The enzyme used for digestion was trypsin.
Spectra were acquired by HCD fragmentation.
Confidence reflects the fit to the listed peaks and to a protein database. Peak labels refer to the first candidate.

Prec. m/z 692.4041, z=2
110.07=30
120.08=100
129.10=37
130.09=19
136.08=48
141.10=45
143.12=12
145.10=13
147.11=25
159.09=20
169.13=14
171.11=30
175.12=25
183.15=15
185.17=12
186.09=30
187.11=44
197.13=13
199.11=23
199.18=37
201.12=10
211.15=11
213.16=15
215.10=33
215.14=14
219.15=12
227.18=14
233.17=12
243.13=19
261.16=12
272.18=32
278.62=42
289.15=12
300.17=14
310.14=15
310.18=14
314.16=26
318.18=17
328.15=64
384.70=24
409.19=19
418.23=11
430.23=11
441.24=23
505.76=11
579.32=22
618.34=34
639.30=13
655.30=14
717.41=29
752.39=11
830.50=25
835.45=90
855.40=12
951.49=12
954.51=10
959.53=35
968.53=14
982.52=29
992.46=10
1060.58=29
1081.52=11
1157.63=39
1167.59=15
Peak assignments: 175.12: y1 +R, 272.18: y2 +P, 618.34: y5 +QAF, 717.41: y6 +V, 830.50: y7 +L, 959.53: y8 +E, 1060.58: y9 +T, 1157.63: y10 +P, 579.32: y10++, 227.18: b2 +LI, 199.18: a2, 328.15: int. PTE, 441.24: int. IPTE, 120.08: Imm-F
Plausible peptides:
1) LIPTELVQAFPR [99%]
Modified residues: none
Calculated mass: 1382.7922 Da
Precursor error: +1.1 ppm
Explained intensity: 33%
Bond coverage: 8 of 11
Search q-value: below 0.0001
Neutral mass: 1382.794 Da
Order not shown by the fragments: Q8-F10